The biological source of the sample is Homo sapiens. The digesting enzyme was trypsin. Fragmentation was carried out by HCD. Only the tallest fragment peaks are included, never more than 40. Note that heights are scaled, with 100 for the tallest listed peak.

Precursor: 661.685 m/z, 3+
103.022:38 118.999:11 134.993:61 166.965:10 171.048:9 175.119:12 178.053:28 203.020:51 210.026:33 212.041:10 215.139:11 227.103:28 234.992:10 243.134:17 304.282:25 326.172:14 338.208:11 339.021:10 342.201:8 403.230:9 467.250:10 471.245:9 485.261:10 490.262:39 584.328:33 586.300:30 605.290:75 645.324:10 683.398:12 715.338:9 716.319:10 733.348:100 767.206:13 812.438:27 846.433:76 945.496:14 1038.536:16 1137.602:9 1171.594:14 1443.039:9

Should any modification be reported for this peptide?
No modifications to list.

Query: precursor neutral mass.
1982.033 Da. Working: subtract the proton mass 1.00728 from the m/z, then multiply by 3.

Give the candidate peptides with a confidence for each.
ELLEVVEPEVLQDSLDR
Reliability: firm, 99%
Close rivals: -

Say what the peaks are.
175.119 = y_1 | 403.230 = y_3 | 490.262 = y_4 | 605.290 = y_5 | 733.348 = y_6 | 846.433 = y_7 | 945.496 = y_8 | 1171.594 = y_10 | 586.300 = y_10++ | 243.134 = b_2 | 485.261 = b_4 | 584.328 = b_5 | 683.398 = b_6 | 812.438 = b_7 | 1038.536 = b_9 | 1137.602 = b_10 | 715.338 = y_6-H2O | 716.319 = y_6-NH3 | 338.208 = b_3-H2O | 467.250 = b_4-H2O | 215.139 = a_2 | 227.103 = EP internal | 326.172 = VEP internal | 342.201 = LEV internal

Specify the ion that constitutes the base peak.
Assignment for m/z 733.348: y_6, i.e. the last 6 residues (QDSLDR), charge 1+.